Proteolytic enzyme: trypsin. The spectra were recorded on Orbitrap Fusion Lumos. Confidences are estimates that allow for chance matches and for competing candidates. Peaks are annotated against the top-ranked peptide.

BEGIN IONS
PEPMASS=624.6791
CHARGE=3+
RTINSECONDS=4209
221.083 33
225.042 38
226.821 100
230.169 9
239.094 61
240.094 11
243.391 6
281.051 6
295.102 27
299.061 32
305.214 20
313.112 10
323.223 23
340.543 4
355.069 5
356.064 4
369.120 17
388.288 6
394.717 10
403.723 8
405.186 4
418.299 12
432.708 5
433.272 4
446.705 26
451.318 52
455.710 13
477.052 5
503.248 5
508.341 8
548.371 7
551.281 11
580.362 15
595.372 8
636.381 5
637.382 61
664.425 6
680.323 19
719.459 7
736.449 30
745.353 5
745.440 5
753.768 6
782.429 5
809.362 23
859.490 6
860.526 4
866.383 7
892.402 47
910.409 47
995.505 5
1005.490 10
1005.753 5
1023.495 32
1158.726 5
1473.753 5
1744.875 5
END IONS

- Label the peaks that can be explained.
  451.318 y1, 580.362 y2, 637.382 y3, 736.449 y4, 551.281 b2, 680.323 b3, 809.362 b4, 910.409 b5, 1023.495 b6, 892.402 b5-H2O, 1005.490 b6-H2O, 995.505 a6, 305.214 cleaved tag

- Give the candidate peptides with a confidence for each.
  (+304.21)-MDEETLIVGQ(+0.98)K(+304.21), 99%

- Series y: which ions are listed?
  y1, y2, y3 and y4.

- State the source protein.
  Cytochrome c domain-containing protein (Bd1611, Q6MML6), residues 96 to 106.